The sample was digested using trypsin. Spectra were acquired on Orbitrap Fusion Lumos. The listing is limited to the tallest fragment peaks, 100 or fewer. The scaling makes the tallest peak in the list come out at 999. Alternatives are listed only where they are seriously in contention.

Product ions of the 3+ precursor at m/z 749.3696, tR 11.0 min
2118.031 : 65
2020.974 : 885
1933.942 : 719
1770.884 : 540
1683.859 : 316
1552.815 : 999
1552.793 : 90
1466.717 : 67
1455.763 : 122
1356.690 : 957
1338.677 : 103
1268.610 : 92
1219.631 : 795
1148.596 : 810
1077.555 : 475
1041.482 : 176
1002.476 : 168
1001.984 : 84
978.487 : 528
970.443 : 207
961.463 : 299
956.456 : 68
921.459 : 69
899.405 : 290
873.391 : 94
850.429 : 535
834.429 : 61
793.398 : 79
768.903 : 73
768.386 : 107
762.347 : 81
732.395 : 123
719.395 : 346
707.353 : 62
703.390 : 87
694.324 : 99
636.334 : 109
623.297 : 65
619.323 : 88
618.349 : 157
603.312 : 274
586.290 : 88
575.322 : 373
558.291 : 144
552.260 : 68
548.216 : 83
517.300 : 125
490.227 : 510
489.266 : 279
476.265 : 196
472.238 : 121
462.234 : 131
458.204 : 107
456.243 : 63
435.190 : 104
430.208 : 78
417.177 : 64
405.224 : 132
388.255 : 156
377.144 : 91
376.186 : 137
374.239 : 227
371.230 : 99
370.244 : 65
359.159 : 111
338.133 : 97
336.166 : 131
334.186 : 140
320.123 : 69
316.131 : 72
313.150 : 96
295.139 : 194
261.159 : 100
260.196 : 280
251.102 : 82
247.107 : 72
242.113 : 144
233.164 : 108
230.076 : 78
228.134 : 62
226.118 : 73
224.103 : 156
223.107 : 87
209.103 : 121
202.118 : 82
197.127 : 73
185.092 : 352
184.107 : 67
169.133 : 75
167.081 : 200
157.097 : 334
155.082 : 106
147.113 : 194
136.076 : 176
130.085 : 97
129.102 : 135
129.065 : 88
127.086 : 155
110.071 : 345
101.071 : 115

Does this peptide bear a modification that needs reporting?
None to report.

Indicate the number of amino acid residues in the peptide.
21 residues in total.

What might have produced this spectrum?
AGPSYSMPVHAAVQMTTEQLK (near certain, 99%)

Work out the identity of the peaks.
147.113 y1, 260.196 y2, 388.255 y3, 517.300 y4, 618.349 y5, 719.395 y6, 850.429 y7, 978.487 y8, 1077.555 y9, 1148.596 y10, 1219.631 y11, 1356.690 y12, 1455.763 y13, 1552.815 y14, 1683.859 y15, 1770.884 y16, 1933.942 y17, 2020.974 y18, 2118.031 y19, 129.065 b2, 226.118 b3, 313.150 b4, 1268.610 b13, 129.102 y1-H2O, 130.085 y1-NH3, 370.244 y3-H2O, 371.230 y3-NH3, 961.463 y8-NH3, 1338.677 y12-H2O, 768.386 y14-NH3++, 1001.984 y18-H2O++, 1002.476 y18-NH3++, 295.139 b4-H2O, 458.204 b5-H2O, 1041.482 b20-H2O++, 101.071 a2, 127.086 int(GP-CO), 155.082 int(GP), 157.097 int(PS-CO), 167.081 int(PS-H2O), 169.133 int(PV-CO), 185.092 int(PS), 197.127 int(PV), 209.103 int(HA), 223.107 int(SY-CO), 224.103 int(GPS-H2O), 228.134 int(VQ), 242.113 int(GPS), 251.102 int(SY), 316.131 int(SMP), 320.123 int(SYS-H2O), 334.186 int(PVH), 338.133 int(SYS), 405.224 int(PVHA), 430.208 int(AVQM), 472.238 int(TEQL), 110.071 immonium H, 136.076 immonium Y